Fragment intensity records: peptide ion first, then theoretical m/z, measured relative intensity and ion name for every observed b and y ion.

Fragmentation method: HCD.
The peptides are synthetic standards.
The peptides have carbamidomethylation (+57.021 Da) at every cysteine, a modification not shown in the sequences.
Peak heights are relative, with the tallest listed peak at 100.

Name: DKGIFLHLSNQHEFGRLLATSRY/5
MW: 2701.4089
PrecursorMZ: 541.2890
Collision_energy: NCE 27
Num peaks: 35
182.081 15 y_1
244.129 19 b_2
301.151 4 b_3
406.227 31 b_7++
414.235 6 b_4
462.769 9 b_8++
464.246 19 b_12+++
483.925 28 y_12+++
506.285 6 b_9++
507.260 39 b_13+++
518.799 9 y_9++
526.262 11 y_4
526.611 2 y_13+++
556.283 2 b_14+++
561.303 20 b_5
563.306 9 b_10++
564.625 7 y_14+++
592.333 96 y_10++
593.636 65 y_15+++
597.299 11 y_5
627.336 28 b_11++
631.331 100 y_16+++
656.854 87 y_11++
674.387 19 b_6
677.017 57 y_17+++
695.865 2 b_12++
714.712 11 y_18+++
725.383 17 y_12++
726.392 4 b_19+++
763.734 13 y_19+++
789.413 4 y_13++
811.446 4 b_7
846.434 2 y_14++
889.950 6 y_15++
946.492 4 y_16++

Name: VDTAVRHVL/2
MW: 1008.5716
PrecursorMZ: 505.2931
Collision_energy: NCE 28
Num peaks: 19
132.102 4 y_1
215.103 49 b_2
231.170 23 y_2
316.150 15 b_3
347.722 5 y_6++
368.229 7 y_3
387.187 9 b_4
390.212 74 b_7++
398.245 93 y_7++
439.746 72 b_8++
455.759 51 y_8++
486.256 2 b_5
524.330 29 y_4
623.399 43 y_5
642.357 21 b_6
694.436 46 y_6
779.416 100 b_7
795.484 95 y_7
910.510 73 y_8

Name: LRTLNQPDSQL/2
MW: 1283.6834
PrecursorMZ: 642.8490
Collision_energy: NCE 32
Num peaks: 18
132.102 4 y_1
260.160 6 y_2
270.192 6 b_2
299.687 2 b_5++
347.193 3 y_3
363.716 7 b_6++
371.240 2 b_3
469.756 2 b_8++
484.324 8 b_4
513.272 5 b_9++
559.272 24 y_5
577.302 1 b_10++
598.367 25 b_5
726.426 100 b_6
938.505 35 b_8
1025.537 17 b_9
1153.596 8 b_10
1171.607 1 y_10

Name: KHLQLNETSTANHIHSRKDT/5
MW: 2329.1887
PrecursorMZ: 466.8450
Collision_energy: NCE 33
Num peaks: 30
120.066 55 y_1
127.087 4 b_3+++
190.126 9 b_3++
254.156 17 b_4++
266.161 29 b_2
310.698 11 b_5++
351.189 5 b_9+++
363.187 9 y_3
367.719 19 b_6++
372.193 30 y_6++
379.245 35 b_3
393.539 10 y_10+++
427.222 19 y_11+++
428.735 20 y_7++
432.240 24 b_7++
456.232 14 y_12+++
482.764 8 b_8++
497.265 79 y_8++
507.304 43 b_4
519.289 7 y_4
554.286 58 y_9++
589.805 89 y_10++
606.321 55 y_5
620.388 22 b_5
640.329 95 y_11++
683.845 94 y_12++
734.369 28 y_13++
743.379 100 y_6
856.464 32 y_7
993.522 7 y_8

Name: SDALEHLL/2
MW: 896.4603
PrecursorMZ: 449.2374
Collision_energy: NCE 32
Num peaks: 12
132.102 13 y_1
203.066 100 b_2
245.186 6 y_2
274.103 32 b_3
312.689 3 y_5++
382.245 49 y_3
511.287 35 y_4
624.372 25 y_5
653.289 5 b_6
695.409 40 y_6
766.373 1 b_7
810.436 8 y_7

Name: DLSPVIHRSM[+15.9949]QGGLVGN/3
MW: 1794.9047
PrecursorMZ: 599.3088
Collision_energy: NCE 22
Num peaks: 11
133.061 26 y_1
190.082 35 y_2
229.118 5 b_2
289.151 7 y_3
316.150 3 b_3
697.846 4 b_13++
740.888 11 y_14++
754.388 48 b_14++
784.404 15 y_15++
803.922 100 b_15++
832.433 49 b_16++